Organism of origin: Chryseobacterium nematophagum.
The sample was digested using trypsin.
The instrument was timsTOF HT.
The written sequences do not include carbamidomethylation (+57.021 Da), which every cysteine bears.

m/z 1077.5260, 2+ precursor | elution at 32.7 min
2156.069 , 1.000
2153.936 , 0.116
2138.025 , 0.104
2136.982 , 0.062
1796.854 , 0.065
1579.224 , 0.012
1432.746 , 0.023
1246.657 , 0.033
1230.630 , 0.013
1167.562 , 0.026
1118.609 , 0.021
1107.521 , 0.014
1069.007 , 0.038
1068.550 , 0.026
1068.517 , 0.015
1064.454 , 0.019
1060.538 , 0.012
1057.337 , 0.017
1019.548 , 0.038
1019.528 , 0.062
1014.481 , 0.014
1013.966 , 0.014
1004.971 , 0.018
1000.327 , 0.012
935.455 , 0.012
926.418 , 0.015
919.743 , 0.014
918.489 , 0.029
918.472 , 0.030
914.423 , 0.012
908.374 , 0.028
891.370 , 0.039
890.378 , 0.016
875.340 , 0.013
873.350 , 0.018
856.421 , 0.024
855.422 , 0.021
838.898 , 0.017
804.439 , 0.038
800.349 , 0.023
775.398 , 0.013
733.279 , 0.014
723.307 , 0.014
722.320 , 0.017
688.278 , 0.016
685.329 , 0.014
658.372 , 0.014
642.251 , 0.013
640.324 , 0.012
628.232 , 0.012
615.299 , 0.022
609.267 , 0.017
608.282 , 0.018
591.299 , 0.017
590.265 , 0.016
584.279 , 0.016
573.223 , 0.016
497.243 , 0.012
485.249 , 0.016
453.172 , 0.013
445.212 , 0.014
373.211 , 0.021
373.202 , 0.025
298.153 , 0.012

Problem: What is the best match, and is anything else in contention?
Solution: TGQASYNWQVTNFQRPEK (prob. 99%)

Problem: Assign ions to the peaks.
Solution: 373.211 y3; 445.212 b5; 590.265 b6-18; 722.320 b7; 804.439 y6; 855.422 y13^2+; 890.378 b8-18; 891.370 b8-17; 908.374 b8; 918.472 y7; 1019.528 y8; 1068.517 precursor-18^2+; 1069.007 precursor-17^2+; 1118.609 y9; 1246.657 y10; 1432.746 y11; 1796.854 y14